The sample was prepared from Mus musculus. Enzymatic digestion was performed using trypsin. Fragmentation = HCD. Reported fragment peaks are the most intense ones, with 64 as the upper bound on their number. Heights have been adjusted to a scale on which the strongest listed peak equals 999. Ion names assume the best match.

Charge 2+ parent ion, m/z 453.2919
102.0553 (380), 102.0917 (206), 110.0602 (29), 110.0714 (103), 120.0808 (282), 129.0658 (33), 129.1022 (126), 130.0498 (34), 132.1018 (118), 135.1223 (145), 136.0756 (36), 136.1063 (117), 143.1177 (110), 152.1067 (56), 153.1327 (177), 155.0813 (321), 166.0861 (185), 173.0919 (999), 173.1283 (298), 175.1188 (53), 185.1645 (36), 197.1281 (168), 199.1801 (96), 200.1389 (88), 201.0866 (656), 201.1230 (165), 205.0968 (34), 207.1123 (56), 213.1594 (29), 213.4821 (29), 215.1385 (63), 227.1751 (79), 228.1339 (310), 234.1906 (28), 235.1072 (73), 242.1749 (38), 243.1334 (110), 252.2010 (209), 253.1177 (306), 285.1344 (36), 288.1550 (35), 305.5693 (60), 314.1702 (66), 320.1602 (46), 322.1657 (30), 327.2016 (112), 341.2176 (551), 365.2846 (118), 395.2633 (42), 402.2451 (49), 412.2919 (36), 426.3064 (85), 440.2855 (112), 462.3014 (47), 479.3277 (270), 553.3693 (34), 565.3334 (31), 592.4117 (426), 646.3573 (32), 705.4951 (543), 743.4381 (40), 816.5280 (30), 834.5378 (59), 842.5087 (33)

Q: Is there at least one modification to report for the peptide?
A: Yes. Modification(s): a heavy SILAC label on K8.

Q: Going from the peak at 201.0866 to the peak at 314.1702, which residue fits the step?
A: The residue mass of leucine or isoleucine (L/I) is 113.0841, which matches the gap of 113.0836.

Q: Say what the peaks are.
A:
102.06 → imm E
135.12 → y1-H2O
136.11 → y1-NH3
153.13 → y1
173.09 → a2
201.09 → b2
234.19 → y2-H2O
252.20 → y2
314.17 → b3
327.20 → int. NLV
341.22 → int. ILN
365.28 → y3
440.29 → int. LNLV
462.30 → y4-NH3
479.33 → y4
592.41 → y5
705.50 → y6
816.53 → y7-H2O
834.54 → y7

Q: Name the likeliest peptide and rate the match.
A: AEILNLVK(+6)
Reliability: high
Alternative assignments: none close

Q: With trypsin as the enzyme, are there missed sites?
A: None were missed.

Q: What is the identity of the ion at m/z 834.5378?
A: The ion y7 accounts for m/z 834.5378: the last 7 residues (EILNLVK), charge 1+.

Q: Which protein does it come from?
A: Collagen alpha-3(VI) chain (Col6a3, E9PWQ3), residues 896 to 903.

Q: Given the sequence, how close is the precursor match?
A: The computed m/z is 453.2917; the error is therefore +0.4 ppm.